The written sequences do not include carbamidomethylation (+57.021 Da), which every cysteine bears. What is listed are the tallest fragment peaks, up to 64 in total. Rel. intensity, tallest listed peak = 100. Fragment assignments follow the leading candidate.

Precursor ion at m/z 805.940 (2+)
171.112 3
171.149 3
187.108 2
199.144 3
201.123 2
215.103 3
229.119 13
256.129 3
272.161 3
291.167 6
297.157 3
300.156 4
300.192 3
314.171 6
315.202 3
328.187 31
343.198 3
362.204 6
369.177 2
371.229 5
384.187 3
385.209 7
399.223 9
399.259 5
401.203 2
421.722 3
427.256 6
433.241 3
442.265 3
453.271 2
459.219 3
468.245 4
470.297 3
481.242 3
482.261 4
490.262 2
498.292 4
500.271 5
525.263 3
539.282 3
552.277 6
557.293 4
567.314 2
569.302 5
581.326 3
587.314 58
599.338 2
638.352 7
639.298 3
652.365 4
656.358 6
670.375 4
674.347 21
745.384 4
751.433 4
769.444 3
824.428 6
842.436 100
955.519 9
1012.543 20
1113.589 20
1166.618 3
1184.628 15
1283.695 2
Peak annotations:
- 171.112: internal-VA
- 171.149: internal-VV-CO
- 187.108: y2-NH3
- 199.144: internal-VV
- 201.123: a2
- 215.103: internal-DV
- 229.119: b2
- 256.129: internal-PAS
- 272.161: internal-VAT
- 291.167: y3
- 297.157: internal-PGAA
- 300.192: a3
- 314.171: internal-DVV
- 328.187: b3
- 343.198: internal-ATGL
- 362.204: y4
- 371.229: internal-VVAT
- 384.187: internal-PGAAS
- 385.209: internal-DVVA
- 399.259: a4
- 421.722: y10²⁺
- 427.256: b4
- 433.241: y5
- 470.297: a5
- 481.242: internal-PASPGA
- 490.262: y6
- 498.292: b5
- 557.293: y13²⁺
- 569.302: y7-H2O
- 581.326: b6-H2O
- 587.314: y7
- 599.338: b6
- 638.352: b7-H2O
- 656.358: b7
- 674.347: y8
- 745.384: y9
- 751.433: b8-H2O
- 769.444: b8
- 824.428: y10-H2O
- 842.436: y10
- 955.519: y11
- 1012.543: y12
- 1113.589: y13
- 1166.618: y14-H2O
- 1184.628: y14
- 1283.695: y15
Rank 1: LDVVATGLPASPGAASGK
P(correct): 99%
PTMs: none; Formula: C70H119N19O24; Theoretical neutral mass: 1609.8675 Da; Intensity explained: 86%; Bonds covered: 14 of 17; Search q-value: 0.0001; Taxon: Dehalobacter restrictus; Neutral mass: 1609.865 Da

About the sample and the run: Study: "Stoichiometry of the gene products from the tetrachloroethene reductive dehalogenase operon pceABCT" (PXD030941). The biological source of the sample is Dehalobacter restrictus. The protein sample was treated with trypsin for digestion. Instrument: Orbitrap Exploris 480, HCD.